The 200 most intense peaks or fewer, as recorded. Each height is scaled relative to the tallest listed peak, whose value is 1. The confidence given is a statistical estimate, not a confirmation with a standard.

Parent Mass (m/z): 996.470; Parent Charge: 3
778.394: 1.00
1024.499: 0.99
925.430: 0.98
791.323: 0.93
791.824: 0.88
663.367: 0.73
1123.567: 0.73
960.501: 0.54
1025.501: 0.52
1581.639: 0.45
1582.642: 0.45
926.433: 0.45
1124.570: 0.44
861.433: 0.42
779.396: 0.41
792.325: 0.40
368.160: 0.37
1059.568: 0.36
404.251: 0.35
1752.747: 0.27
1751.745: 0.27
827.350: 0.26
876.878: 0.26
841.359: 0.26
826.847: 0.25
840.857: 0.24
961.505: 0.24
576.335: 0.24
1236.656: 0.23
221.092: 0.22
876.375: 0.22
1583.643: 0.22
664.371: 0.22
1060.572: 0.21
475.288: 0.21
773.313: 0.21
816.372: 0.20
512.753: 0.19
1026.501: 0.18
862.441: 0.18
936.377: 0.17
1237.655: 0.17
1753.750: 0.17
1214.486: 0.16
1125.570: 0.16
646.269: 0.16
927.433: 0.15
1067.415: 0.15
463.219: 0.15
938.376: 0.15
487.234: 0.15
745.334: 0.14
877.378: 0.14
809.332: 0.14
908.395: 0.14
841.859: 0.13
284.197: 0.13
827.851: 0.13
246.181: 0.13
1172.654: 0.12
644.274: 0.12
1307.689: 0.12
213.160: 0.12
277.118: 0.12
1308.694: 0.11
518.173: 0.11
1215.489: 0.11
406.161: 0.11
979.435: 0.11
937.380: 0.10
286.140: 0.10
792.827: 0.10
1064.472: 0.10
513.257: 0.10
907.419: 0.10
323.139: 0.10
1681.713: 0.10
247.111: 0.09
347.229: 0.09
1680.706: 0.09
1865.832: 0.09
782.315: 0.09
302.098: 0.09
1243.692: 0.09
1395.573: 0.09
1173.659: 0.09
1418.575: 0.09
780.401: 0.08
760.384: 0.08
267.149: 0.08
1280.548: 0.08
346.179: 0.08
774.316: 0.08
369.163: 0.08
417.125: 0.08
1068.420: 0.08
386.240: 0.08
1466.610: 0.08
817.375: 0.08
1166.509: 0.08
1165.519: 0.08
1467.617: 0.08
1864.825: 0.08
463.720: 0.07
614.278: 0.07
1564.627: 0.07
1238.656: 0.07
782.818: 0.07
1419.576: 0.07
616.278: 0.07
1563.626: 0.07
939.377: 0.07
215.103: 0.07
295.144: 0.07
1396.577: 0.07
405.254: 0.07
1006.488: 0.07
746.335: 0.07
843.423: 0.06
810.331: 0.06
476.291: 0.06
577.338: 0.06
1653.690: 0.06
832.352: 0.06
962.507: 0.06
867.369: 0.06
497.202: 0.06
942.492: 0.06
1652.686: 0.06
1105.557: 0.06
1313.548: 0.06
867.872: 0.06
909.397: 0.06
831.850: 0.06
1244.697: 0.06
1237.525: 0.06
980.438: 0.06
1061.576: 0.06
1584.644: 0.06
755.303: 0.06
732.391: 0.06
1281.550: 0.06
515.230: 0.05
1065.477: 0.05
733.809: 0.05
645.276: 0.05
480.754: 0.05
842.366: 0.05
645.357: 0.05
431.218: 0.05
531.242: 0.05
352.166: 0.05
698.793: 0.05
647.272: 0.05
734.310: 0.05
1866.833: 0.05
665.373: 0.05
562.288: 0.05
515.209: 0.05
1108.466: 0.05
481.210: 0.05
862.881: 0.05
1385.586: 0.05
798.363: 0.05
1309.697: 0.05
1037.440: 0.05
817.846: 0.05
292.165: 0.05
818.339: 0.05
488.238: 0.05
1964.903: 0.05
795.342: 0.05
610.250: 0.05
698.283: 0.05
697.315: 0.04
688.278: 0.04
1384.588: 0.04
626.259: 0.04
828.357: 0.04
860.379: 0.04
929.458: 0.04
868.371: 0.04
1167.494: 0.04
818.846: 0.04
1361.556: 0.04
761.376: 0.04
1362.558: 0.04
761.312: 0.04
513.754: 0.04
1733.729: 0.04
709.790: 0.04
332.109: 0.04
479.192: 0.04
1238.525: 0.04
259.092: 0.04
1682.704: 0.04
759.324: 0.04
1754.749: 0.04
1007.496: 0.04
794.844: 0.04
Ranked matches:
  YGFFEEYKTDDADVAIVVM(ox)N(deam)STAGTVK	confident
Mods: oxidation on M19 and deamidation on N20; Monoisotopic mass: 2986.3794 Da; Explained intensity: 83%; Backbone bonds with an ion: 24 of 26; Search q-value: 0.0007; Protein: Pyruvate flavodoxin/ferredoxin oxidoreductase domain protein (Cthe_2392, A3DI15); Location: 251-277
Peaks accounted for: 213.160 internal IV; 215.103 internal DV; 221.092 b2; 246.181 y2; 247.111 internal VM(ox); 259.092 internal EE; 267.149 internal FF-CO; 277.118 internal FE; 284.197 internal VAI; 286.140 internal ADV; 292.165 internal YK; 295.144 internal FF; 302.098 internal DDA; 332.109 internal TDD; 346.179 internal VVM(ox); 347.229 y3; 352.166 internal GFF; 368.160 b3; 369.163 b3 13C; 386.240 y4-H2O; 404.251 y4; 405.254 y4 13C; 406.161 internal FEE; 417.125 internal DDAD; 431.218 y9-CH4SO++; 463.219 y9++; 463.720 y9++ 13C; 475.288 y5; 476.291 y5 13C; 480.754 y10-CH4SO++; 481.210 internal GFFE; 487.234 a4; 488.238 a4 13C; 512.753 y10++; 513.257 y10++ 13C; 513.754 y10++ 13C2; 515.230 b4; 562.288 y11++; 576.335 y6; 577.338 y6 13C; 616.278 a5; 626.259 b5-H2O; 644.274 b5; 645.276 b5 13C; 645.357 y7-H2O; 663.367 y7; 664.371 y7 13C; 665.373 y7 13C2; 733.809 b12++; 734.310 b12++ 13C; 755.303 b6-H2O; 760.384 y8-H2O; 773.313 b6; 774.316 b6 13C; 778.394 y8; 779.396 y8 13C; 780.401 y8 13C2; 782.315 b13-H2O++; 782.818 b13-H2O++ 13C; 791.323 b13++; 791.824 b13++ 13C; 792.325 b13++ 13C2; 792.827 b13++ 13C3; 831.850 b14-H2O++; 832.352 b14-H2O++ 13C; 840.857 b14++; 841.359 b14++ 13C; 841.859 b14++ 13C2; 842.366 b14++ 13C3; 861.433 y9-CH4SO; 862.441 y9-CH4SO 13C; 867.369 b15-H2O++; 867.872 b15-H2O++ 13C; 868.371 b15-H2O++ 13C2; 876.375 b15++; 876.878 b15++ 13C; 877.378 b15++ 13C2; 907.419 y9-H2O; 908.395 y9-NH3; 909.397 y9-NH3 13C; 925.430 y9; 926.433 y9 13C; 927.433 y9 13C2; 936.377 b7; 937.380 b7 13C; 960.501 y10-CH4SO; 961.505 y10-CH4SO 13C; 962.507 y10-CH4SO 13C2; 1006.488 y10-H2O; 1007.496 y10-H2O 13C; 1024.499 y10; 1025.501 y10 13C; 1026.501 y10 13C2; 1059.568 y11-CH4SO; 1060.572 y11-CH4SO 13C; 1061.576 y11-CH4SO 13C2; 1064.472 b8; 1065.477 b8 13C; 1105.557 y11-H2O; 1123.567 y11; 1124.570 y11 13C; 1125.570 y11 13C2; 1165.519 b9; 1172.654 y12-CH4SO; 1173.659 y12-CH4SO 13C; 1236.656 y12; 1237.655 y12 13C; 1238.656 y12 13C2; 1243.692 y13-CH4SO; 1244.697 y13-CH4SO 13C; 1280.548 b10; 1281.550 b10 13C; 1307.689 y13; 1308.694 y13 13C; 1309.697 y13 13C2; 1395.573 b11; 1396.577 b11 13C; 1466.610 b12; 1467.617 b12 13C; 1563.626 b13-H2O; 1564.627 b13-H2O 13C; 1581.639 b13; 1582.642 b13 13C; 1583.643 b13 13C2; 1584.644 b13 13C3; 1680.706 b14; 1681.713 b14 13C; 1682.704 b14 13C2; 1733.729 b15-H2O; 1751.745 b15; 1752.747 b15 13C; 1753.750 b15 13C2; 1754.749 b15 13C3; 1864.825 b16; 1865.832 b16 13C; 1866.833 b16 13C2

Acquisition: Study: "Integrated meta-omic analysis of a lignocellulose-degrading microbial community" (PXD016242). Digestion protease: trypsin. Note that the data were acquired on Q Exactive with HCD fragmentation.